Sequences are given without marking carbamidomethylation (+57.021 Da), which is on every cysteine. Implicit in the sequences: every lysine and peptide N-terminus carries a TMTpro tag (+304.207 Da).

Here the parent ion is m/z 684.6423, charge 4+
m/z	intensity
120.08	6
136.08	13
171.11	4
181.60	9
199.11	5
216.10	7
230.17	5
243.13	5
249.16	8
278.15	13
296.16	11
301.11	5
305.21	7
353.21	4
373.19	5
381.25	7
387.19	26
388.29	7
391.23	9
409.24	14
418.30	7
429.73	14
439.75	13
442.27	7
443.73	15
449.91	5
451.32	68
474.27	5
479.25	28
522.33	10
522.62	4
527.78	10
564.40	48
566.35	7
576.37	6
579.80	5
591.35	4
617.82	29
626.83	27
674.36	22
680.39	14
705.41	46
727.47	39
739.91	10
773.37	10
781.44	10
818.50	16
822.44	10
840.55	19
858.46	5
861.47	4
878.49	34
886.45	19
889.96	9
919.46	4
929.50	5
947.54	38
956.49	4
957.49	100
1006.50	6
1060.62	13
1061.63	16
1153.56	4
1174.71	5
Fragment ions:
451.32,y1
564.40,y2
727.47,y3
840.55,y4
442.27,b1
773.37,b4
387.19,b4²⁺
886.45,b5
443.73,b5²⁺
957.49,b6
479.25,b6²⁺
527.78,b7²⁺
626.83,b9²⁺
739.91,b11²⁺
617.82,b9-H2O²⁺
674.36,b10-H2O²⁺
889.96,b15-H2O²⁺
858.46,a5
929.50,a6
680.39,precursor-NH3⁴⁺
171.11,int. PT-CO
199.11,int. PT
278.15,int. PPT-H2O
296.16,int. PPT
409.24,int. PPTI
522.33,int. PPTII
136.08,Y immonium
305.21,cleaved tag
Putative peptide: HCGNIAPPTIISSGSVLYIK (very strong, 99%)
Calculated monoisotopic mass: 2734.5337 Da
Precursor error: +2.3 ppm
Matched intensity: 62%
Source protein: Neuropilin-2 (Nrp2, O35375)
Measured neutral mass: 2734.540 Da

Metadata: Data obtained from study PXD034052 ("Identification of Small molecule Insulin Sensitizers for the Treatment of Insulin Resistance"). Sampled organism(s): Mus musculus. Sample conditions: multiplex: pooled TMTpro-16plex channels of mixed experimental conditions. Digest: trypsin. Instrument and fragmentation method: Orbitrap Eclipse, HCD.